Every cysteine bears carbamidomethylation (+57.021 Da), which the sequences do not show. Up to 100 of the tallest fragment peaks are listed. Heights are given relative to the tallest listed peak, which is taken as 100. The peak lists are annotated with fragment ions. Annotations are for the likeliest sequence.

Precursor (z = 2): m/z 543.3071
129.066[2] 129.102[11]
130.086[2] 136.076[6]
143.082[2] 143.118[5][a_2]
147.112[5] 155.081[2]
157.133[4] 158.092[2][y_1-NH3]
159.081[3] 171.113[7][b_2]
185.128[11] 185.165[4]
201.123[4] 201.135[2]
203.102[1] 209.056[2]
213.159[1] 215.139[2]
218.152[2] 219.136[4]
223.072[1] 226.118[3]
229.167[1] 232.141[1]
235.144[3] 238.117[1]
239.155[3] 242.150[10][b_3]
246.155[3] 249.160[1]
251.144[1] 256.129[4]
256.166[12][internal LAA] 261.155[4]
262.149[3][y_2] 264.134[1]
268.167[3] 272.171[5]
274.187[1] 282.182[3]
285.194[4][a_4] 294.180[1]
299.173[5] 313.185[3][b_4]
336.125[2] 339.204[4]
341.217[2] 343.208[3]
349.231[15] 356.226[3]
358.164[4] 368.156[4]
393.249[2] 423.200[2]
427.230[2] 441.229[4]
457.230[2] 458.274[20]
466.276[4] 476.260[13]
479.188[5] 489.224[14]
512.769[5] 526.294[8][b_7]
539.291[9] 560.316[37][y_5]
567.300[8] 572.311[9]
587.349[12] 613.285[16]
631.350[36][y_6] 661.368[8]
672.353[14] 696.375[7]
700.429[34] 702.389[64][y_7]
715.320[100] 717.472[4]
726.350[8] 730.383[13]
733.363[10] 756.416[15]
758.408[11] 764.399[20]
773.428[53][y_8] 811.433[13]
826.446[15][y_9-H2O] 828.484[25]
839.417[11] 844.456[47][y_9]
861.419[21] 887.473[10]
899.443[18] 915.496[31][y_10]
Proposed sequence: GLAAAAAGLQSR
Match confidence: very strong
Also possible: none
Mods: none
Chemical formula: C45H80N16O15
Calculated monoisotopic mass: 1084.5989 Da
Explained intensity: 35%
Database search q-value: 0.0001
Species: Chlamydomonas reinhardtii
Residues the ladder does not order: G1-L2, G8-Q10, S11-R12

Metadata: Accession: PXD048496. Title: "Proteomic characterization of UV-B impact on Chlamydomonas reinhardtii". organism=Chlamydomonas reinhardtii. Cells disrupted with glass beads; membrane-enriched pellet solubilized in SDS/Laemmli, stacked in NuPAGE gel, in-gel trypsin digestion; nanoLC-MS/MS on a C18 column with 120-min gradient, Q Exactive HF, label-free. Conditions of this sample: material: cells, membrane-enriched pellet; treatment: control (UV-B blocked); time: 16 h; medium: High Salt Medium. The proteins underwent trypsin digestion. Which instrument? Q Exactive HF.